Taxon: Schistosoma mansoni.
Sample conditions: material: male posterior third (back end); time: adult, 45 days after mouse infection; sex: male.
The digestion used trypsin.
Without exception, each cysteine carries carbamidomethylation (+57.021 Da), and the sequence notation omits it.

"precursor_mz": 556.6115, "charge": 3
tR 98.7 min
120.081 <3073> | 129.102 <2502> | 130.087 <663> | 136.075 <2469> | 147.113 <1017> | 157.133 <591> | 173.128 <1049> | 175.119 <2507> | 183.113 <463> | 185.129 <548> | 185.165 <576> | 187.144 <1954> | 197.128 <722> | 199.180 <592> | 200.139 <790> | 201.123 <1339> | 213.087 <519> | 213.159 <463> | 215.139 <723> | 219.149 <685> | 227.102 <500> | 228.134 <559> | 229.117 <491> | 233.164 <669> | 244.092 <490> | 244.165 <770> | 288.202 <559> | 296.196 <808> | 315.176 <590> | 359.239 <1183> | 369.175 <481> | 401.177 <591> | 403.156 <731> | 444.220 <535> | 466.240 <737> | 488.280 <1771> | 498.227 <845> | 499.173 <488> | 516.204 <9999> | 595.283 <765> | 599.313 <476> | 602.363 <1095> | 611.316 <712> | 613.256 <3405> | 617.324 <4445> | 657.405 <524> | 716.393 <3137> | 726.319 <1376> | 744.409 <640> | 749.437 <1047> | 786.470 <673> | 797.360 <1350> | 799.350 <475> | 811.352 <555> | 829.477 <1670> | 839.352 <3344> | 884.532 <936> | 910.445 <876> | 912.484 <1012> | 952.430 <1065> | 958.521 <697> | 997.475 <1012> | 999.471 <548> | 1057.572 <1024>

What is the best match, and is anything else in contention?
1) RDEDPPELVEEAIR (prob. 0.99)

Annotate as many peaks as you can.
b(4) 516.204, y(5) 617.324, b(5) 613.256, b(7) 839.352, y(6) 716.393, y(1) 175.119, y(4) 488.280, y(7) 829.477, internal VE-CO 201.123, y(3) 359.239, b(8) 952.430, y(8) 958.521, b(3) 401.177, internal AI-CO 157.133, internal LV-CO 185.165, y(2) 288.202, a(7) 811.352, internal AI 185.129, internal DP 213.087, internal PE 227.102, internal VE 229.117, b(4)-NH3 499.173, y(5)-H2O 599.313, internal LV 213.159

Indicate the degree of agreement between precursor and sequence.
The calculated value is m/z 556.6127, and the resulting error is -2.1 ppm.

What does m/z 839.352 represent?
That's b(7) at m/z 839.352, in other words the first 7 residues (RDEDPPE), charge 1+.

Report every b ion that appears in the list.
b3, b4, b5, b7 and b8.